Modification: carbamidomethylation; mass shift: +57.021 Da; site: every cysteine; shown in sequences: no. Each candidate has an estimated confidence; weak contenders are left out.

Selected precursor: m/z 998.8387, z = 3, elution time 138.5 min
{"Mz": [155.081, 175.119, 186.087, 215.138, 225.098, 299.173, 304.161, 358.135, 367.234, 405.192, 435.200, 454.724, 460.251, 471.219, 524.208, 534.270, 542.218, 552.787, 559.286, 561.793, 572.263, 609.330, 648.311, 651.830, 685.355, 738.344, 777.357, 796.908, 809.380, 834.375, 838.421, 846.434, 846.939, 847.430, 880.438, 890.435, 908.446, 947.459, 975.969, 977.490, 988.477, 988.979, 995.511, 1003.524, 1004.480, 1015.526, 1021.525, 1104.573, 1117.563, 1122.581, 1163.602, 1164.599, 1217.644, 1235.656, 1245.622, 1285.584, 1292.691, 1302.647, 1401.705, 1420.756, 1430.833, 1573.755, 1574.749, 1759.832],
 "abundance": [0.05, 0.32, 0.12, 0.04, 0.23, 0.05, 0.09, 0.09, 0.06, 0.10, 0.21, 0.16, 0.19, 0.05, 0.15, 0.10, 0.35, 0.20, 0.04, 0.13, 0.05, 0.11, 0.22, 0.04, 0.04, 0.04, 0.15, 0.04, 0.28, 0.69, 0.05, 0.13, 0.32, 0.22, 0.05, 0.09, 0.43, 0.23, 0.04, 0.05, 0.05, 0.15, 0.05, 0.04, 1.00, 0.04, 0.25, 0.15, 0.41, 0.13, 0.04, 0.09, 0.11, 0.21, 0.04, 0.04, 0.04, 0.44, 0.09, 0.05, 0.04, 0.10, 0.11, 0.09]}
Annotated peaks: y1 175.119, y2 304.161, y3 435.200, y4 534.270, y5 648.311, y6 777.357, y7 834.375, y8 947.459, y9 1004.480, y10 1117.563, y10++ 559.286, y11 1245.622, y12 1302.647, y12++ 651.830, y13 1401.705, y15 1573.755, b2 225.098, b5 542.218, b8 809.380, b8++ 405.192, b9 908.446, b9++ 454.724, b10 1021.525, b11 1122.581, b11++ 561.793, b12 1235.656, b13 1292.691, b14 1420.756, b16++ 796.908, b17++ 846.434, b20++ 995.511, b5-H2O 524.208, b9-H2O 890.435, b10-H2O 1003.524, b11-H2O 1104.573, b11-H2O++ 552.787, b12-H2O 1217.644, b12-H2O++ 609.330, b21-NH3++ 1015.526, b24-H2O++ 1164.599, internal PG 155.081, internal GQ 186.087, internal LT 215.138, internal LGQ 299.173, internal GQGD 358.135, internal PGLV 367.234, b17++ 13C 846.939, y15 13C 1574.749
Potential peptides:
1. SHSTEPGLVLTLGQGDVGQLGLGENVMER via the M+1 peak, probability 0.90
Modified residues: none | Elemental formula: C126H209N37O45S | Backbone bonds with an ion: 22 of 28 | Protein's organism: Homo sapiens

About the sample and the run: Sample: Homo sapiens. The sample: material: UPS1 protein standard spike-in; dose: 100 fmol UPS1; method: Q Exactive shotgun LC-MS/MS. Protease used: trypsin. Dissociation method: HCD.